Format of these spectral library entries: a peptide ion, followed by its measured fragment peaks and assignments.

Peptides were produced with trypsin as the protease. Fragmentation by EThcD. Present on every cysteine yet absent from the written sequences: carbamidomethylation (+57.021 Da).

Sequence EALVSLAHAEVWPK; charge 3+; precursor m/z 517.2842
(1420.751 : 4) = c13+
(1405.775 : 2) = z13+H+
(1334.739 : 2) = z12+H+
(1333.732 : 2) = z12+
(1279.688 : 10)
(1220.648 : 5) = z11+
(1137.613 : 14) = y10+
(1121.582 : 12) = z10+
(1093.609 : 7)
(1038.554 : 13) = c10+
(1034.548 : 14) = z9+
(921.468 : 9) = z8+
(909.513 : 21) = c9+
(866.450 : 2) = y7+
(850.432 : 13) = z7+
(838.476 : 16) = c8+
(794.462 : 4)
(737.905 : 8)
(729.391 : 3) = y6+
(713.373 : 13) = z6+
(710.884 : 8) = c13++
(710.385 : 7)
(702.890 : 16) = z13++
(701.418 : 14) = c7+
(689.679 : 5)
(689.343 : 2)
(675.381 : 10) = y12++
(667.874 : 4) = z12++ isotope
(667.372 : 3) = z12++
(665.358 : 2)
(645.843 : 3)
(642.336 : 14) = z5+
(631.308 : 2)
(630.381 : 8) = c6+
(618.839 : 20) = y11++
(583.323 : 4)
(577.334 : 2)
(569.305 : 100) = y10++
(525.789 : 9) = y9++
(513.294 : 6) = z4+
(511.280 : 58) = precursor-H2O+++
(505.946 : 2)
(505.277 : 3)
(502.298 : 2)
(482.260 : 5) = b5-H2O+
(469.248 : 10) = y8++
(450.590 : 6) = y12+++
(430.266 : 4) = c4+
(430.244 : 7) = y3+
(414.225 : 5) = z3+
(413.239 : 7) = b4+
(412.896 : 2) = y11+++
(395.229 : 32) = b4-H2O+
(386.252 : 2)
(384.236 : 3)
(367.234 : 13)
(314.171 : 4) = b3+
(296.160 : 6) = b3-H2O+
(268.166 : 2)
(244.165 : 7) = y2+
(201.087 : 4) = b2+
(183.076 : 2) = b2-H2O+
(178.321 : 11)
(178.314 : 6)
Chance of being right: 99%